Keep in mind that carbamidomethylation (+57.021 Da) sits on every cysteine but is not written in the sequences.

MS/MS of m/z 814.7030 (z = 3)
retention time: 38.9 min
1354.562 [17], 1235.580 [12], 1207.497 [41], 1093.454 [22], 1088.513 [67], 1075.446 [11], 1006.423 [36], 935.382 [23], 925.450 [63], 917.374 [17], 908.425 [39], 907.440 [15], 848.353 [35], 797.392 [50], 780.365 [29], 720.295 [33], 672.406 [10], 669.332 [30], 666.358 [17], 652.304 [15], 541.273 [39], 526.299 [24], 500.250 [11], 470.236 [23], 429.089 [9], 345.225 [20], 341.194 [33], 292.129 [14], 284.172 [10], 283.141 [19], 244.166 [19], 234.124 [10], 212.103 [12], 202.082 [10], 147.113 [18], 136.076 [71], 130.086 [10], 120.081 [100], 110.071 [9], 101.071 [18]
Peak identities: y1 +K = 147.113; y2 +H = 284.172; y3 +G = 341.194; y4 +E = 470.236; y5 +A = 541.273; y6 +Q = 669.332; y7 +Q = 797.392; y8 +Q = 925.450; y9 +Y = 1088.513; y10 +F = 1235.580; b5 = 720.295; b6 +Q = 848.353; b7 +S = 935.382; b8 +A = 1006.423; b9 +S = 1093.454; b10 +N = 1207.497; b11 +F = 1354.562; y1-NH3 = 130.086; y6-NH3 = 652.304; y7-NH3 = 780.365; y8-H2O = 907.440; y8-NH3 = 908.425; b7-H2O = 917.374; b9-H2O = 1075.446; int SN = 202.082; int YQ = 292.129; Q immonium = 101.071; H immonium = 110.071; F immonium = 120.081; Y immonium = 136.076
Matches:
- [+43.0058]-DERFEQSASNFYQQQAEGHK - 99%
Mods: carbamylation on the N-terminus
Chemical formula: C103H148N32O38
Error: +9.8 ppm
Explained intensity: 86%
Precursor neutral mass: 2441.087 Da
Order taken from the database: D1-E5

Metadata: The sample was sourced from Homo sapiens. Sample details: clinical group: histologically normal; time: adult; material: CD4+ T cells; extract: basic reversed-phase peptide fractionation; method: basic reversed-phase fractionation, LTQ Orbitrap Velos; fraction: 20. The sample was digested using trypsin. Which fragmentation method? HCD.